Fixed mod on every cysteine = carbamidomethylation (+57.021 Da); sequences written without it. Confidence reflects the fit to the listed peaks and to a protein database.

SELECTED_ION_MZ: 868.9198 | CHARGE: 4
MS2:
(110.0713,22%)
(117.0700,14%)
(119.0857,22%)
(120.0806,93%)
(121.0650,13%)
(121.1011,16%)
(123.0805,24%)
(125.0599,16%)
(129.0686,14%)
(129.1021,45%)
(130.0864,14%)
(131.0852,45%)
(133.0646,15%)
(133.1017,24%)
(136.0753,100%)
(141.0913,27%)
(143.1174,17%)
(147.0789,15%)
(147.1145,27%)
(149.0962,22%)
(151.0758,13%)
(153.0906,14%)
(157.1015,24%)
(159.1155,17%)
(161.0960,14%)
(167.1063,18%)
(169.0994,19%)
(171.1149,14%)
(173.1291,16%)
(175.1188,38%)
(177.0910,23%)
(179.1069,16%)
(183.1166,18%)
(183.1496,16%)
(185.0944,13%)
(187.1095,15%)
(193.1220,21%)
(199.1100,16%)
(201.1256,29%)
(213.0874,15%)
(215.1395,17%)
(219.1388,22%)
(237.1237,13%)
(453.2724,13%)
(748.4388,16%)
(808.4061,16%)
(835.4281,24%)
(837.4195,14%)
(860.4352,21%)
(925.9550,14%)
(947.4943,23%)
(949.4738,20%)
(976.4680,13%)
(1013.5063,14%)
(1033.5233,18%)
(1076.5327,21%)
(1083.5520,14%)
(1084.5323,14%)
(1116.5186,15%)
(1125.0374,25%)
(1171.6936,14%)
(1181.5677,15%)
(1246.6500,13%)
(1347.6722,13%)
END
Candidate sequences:
1. SSTGDIIQFIYGGDGLDPAAM[Oxidation]EGKDEPLEFKR - 60%
Observed mass: 3471.650 Da
Interpreted peaks:
| m/z | ion |
|---|---|
| 120.0806 | immonium F |
| 136.0753 | immonium Y |
| 147.0789 | a2 |
| 175.1188 | y1 |
| 949.4738 | b9 |
| 1033.5233 | y8 |
| 1347.6722 | y11 |

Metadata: Origin (species): Homo sapiens. Sample conditions: material: integrin adhesion complexes from keratinocytes; time: 72 h culture; extract: DTBP-crosslinked integrin adhesion complex isolation, in-gel trypsin digestion. The enzyme used for digestion was trypsin. The data come from Q Exactive HF.